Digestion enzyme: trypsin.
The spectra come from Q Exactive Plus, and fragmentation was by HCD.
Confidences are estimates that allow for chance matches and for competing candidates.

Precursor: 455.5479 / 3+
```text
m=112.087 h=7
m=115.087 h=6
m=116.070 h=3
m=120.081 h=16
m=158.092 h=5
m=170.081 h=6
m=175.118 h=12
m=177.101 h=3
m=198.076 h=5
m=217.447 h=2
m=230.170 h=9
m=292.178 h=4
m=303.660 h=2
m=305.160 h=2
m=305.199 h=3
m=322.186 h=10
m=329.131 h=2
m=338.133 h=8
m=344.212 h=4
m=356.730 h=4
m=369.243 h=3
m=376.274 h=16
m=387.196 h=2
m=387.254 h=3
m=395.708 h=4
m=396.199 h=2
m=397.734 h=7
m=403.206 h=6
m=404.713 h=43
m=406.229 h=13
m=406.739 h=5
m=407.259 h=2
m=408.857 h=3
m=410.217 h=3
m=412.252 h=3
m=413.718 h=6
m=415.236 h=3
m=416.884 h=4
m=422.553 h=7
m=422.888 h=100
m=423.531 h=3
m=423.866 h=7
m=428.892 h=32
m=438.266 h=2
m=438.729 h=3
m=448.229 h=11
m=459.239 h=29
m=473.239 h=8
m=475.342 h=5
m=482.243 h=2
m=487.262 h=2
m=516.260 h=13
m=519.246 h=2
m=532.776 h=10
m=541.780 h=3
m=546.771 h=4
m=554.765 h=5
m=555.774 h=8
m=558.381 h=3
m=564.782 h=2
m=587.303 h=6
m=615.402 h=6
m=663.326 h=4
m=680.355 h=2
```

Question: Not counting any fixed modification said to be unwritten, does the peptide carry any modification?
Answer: Yes, the peptide has a TMT 6/10/11-plex tag on the N-terminus and phosphorylation on S7.

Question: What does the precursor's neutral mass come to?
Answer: M = (m/z − 1.00728) × 3 = 1363.622 Da.

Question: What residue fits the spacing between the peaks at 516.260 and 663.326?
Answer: The interval measures 147.066 and matches phenylalanine (F), residue mass 147.068.

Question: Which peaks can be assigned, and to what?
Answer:
- 112.09: imm R-NH3
- 120.08: imm F
- 158.09: y_1-NH3
- 175.12: y_1
- 230.17: cleaved tag
- 305.16: y_2-NH3
- 322.19: y_2
- 344.21: b_1
- 404.71: y_7-H3PO4^2+
- 410.22: b_5^2+
- 422.89: precursor-H3PO4^3+
- 438.73: b_6^2+
- 448.23: y_4-H3PO4
- 459.24: b_2
- 473.24: b_7-H3PO4^2+
- 516.26: b_3
- 546.77: b_8-H3PO4^2+
- 663.33: b_4

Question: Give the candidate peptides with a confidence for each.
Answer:
1. [TMT6plex]-NDGFRGS[Phospho]FR, almost certain, 99%

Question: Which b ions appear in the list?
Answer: b1, b2, b3, b4, b5 and b6.